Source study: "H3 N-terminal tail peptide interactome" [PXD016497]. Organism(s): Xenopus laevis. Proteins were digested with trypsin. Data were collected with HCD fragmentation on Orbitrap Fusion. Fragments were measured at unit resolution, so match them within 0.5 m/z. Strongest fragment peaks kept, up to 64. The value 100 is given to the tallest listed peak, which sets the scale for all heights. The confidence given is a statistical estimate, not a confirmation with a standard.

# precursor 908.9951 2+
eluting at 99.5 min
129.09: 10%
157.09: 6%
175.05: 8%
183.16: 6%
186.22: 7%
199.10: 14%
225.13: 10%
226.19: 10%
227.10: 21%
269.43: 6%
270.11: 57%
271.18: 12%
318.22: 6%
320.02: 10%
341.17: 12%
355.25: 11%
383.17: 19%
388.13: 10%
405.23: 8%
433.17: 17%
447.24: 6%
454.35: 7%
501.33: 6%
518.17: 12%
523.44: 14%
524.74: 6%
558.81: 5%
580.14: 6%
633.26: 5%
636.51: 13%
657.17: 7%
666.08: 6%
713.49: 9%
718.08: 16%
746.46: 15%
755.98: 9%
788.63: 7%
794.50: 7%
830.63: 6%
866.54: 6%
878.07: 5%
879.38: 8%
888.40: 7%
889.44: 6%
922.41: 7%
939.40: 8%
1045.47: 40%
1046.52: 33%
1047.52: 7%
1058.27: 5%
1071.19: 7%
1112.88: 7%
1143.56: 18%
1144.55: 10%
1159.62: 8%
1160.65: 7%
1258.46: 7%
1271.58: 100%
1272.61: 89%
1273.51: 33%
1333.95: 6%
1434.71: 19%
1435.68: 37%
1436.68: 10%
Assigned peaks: 175.05 y(1), 633.26 y(5), 746.46 y(6), 1045.47 y(9), 523.44 y(9)^2+, 1271.58 y(11), 636.51 y(11)^2+, 1434.71 y(12), 718.08 y(12)^2+, 270.11 b(3), 383.17 b(4), 939.40 b(9)-NH3, 129.09 a(2), 355.25 a(4), 518.17 a(5), 1046.52 y(9) 13C, 1272.61 y(11) 13C
Best match: GVLIYPEPSDLTFPLR - very strong
Modifications: none
Calculated mass: 1815.9771 Da
Precursor mass error: -0.8 ppm
Bond coverage: 7 of 15
Protein match: Transferrin receptor protein 1 (tfrc.L, A0A1L8G9X7)
Protein positions: 284-299
Taxon: Xenopus laevis